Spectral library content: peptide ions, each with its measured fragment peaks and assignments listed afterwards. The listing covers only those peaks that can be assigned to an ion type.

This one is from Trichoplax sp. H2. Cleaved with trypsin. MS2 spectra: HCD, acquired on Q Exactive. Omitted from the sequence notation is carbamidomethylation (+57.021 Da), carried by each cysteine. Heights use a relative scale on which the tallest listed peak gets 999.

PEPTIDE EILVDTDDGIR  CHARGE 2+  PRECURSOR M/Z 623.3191
86.097, 999 "immonium L/I"
102.055, 137 "a1+"
175.119, 178 "y1+"
185.165, 210 "internal LV-CO"
213.159, 59 "internal LV"
215.139, 807 "a2+"
225.123, 138 "b2-H2O+"
243.133, 362 "b2+"
338.207, 117 "b3-H2O+"
345.224, 178 "y3+"
356.219, 87 "b3+"
460.252, 83 "y4+"
676.325, 119 "y6+"
791.351, 366 "y7+"
890.418, 222 "y8+"
1003.507, 135 "y9+"
Match confidence: 99%